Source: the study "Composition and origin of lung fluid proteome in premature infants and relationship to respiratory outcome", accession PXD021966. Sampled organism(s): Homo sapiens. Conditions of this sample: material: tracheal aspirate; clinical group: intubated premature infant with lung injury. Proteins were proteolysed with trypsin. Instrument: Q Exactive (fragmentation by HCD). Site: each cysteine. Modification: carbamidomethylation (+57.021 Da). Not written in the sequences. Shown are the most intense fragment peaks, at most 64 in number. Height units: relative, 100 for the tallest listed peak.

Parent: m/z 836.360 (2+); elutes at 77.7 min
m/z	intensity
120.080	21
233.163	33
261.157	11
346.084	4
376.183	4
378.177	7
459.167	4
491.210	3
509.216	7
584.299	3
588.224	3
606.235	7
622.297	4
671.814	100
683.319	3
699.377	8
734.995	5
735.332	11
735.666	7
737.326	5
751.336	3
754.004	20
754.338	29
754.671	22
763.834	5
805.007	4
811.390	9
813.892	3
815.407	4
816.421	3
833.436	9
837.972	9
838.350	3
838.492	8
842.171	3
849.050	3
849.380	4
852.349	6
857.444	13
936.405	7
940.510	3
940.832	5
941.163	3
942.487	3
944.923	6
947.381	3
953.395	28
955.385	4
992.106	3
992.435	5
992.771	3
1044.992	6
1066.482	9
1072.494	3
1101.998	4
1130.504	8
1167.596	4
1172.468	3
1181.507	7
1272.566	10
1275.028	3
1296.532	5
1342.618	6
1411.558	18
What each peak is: {"F immonium": 120.080, "a2": 233.163, "b2": 261.157, "internal DDD": 346.084, "b3": 376.183, "y3": 378.177, "internal LDDD": 459.167, "b4": 491.210, "y4": 509.216, "b5-H2O": 588.224, "b5": 606.235, "y5": 622.297, "y6": 737.326, "y7": 852.349, "y8": 953.395, "y9": 1066.482, "y10": 1181.507, "y11": 1296.532, "y12": 1411.558}
Sequence: FLDDDITDDIMCAK
Estimated confidence: near certain, 99%
Formula: C70H110N16O27S2; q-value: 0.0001; Source protein: Alpha-lactalbumin (LALBA, P00709); Location: 99-112; Organism: Homo sapiens; Measured neutral mass: 1670.705 Da; Order taken from the database: F1-L2, C12-K14